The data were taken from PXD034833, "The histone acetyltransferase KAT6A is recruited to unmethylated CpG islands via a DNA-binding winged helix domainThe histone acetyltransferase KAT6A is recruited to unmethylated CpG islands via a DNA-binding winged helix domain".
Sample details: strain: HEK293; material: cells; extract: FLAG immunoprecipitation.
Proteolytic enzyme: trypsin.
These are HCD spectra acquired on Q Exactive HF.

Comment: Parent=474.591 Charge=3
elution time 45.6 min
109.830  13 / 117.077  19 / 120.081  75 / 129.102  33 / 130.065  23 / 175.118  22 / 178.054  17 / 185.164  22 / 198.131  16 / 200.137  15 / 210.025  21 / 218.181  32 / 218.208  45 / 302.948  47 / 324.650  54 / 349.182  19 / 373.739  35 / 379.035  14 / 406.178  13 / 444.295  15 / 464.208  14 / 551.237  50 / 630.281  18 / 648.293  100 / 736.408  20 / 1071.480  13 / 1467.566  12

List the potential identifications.
1) KKLWAFPSDSSR (0.99)

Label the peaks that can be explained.
120.081 (imm F) | 129.102 (b2²⁺) | 175.118 (y1) | 324.650 (y6²⁺) | 349.182 (y3) | 464.208 (y4) | 551.237 (y5) | 630.281 (y6-H2O) | 648.293 (y6)

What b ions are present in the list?
b2.